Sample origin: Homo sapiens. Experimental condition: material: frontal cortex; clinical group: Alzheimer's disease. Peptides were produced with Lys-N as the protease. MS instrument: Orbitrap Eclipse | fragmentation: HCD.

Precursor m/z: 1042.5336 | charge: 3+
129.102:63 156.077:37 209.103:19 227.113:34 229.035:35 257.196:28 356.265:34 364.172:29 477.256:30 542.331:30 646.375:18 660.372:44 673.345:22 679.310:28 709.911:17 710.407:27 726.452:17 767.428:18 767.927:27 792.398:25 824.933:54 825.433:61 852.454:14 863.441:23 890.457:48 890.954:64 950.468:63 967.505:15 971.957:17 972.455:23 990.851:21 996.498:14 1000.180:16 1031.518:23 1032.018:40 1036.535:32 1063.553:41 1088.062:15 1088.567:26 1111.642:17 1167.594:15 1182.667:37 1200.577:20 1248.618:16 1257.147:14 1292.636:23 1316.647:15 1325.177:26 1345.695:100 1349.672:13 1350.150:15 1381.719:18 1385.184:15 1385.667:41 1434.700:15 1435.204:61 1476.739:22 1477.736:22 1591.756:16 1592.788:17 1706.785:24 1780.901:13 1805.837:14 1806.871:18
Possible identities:
1. KKVADALTNAVAHVDDMPNALSALSDLHAH at M+1 (prob. 45%)
2. KKVADALTN(deam)AVAHVDDMPNALSALSDLHAH (prob. 10%)
A deamidated peptide is hard to tell from a heavier isotope of the unmodified one.
Observed mass: 3124.579 Da (M+1 peak)
Explained peaks for the first candidate:
  129.102 b2^2
  156.077 y1
  209.103 y2-18
  227.113 y2
  257.196 b2
  356.265 b3
  364.172 y3
  477.256 y4
  542.331 b5
  660.372 b13^2
  673.345 y13^2
  679.310 y6
  709.911 b14^2
  710.407 b14^2 13C
  726.452 b7
  767.428 b15^2
  767.927 b15^2 13C
  792.398 y7
  824.933 b16^2
  825.433 b16^2 13C
  863.441 y8
  890.457 b17^2
  890.954 b17^2 13C
  950.468 y9
  971.957 y18^2
  972.455 y18^2 13C
  1031.518 b20^2
  1032.018 b20^2 13C
  1036.535 p-17^3
  1063.553 y10
  1088.062 b21^2
  1088.567 b21^2 13C
  1111.642 b11
  1182.667 b12
  1248.618 y12
  1345.695 y13
  1385.184 y27^2
  1434.700 y28^2
  1435.204 y28^2 13C
  1476.739 y14
  1477.736 y14 13C
  1591.756 y15
  1706.785 y16
  1805.837 y17